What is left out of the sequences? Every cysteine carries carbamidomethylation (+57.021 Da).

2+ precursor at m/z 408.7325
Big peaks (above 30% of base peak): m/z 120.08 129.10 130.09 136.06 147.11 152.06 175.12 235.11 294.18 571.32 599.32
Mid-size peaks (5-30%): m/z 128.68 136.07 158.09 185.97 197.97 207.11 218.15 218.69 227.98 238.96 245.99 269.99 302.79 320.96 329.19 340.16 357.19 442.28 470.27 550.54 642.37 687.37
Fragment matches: 147.11 (y1+), 218.15 (y2+), 357.19 (b3+), 470.27 (b4+), 599.32 (b5+), 129.10 (y1-H2O+), 130.09 (y1-NH3+), 340.16 (b3-NH3+), 329.19 (a3+), 442.28 (a4+), 571.32 (a5+)
Top candidate: RAELEAK - favoured, 70%; or something else - outside chance, 30%

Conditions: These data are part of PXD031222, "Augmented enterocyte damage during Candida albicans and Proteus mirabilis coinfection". Organisms in this study: Candida albicans and Proteus mirabilis HI4320. The sample: strain: HI4320; medium: KBM cell culture medium; treatment: none (unconditioned medium); time: 5 h. Digestion: trypsin. Data acquired on Q Exactive HF.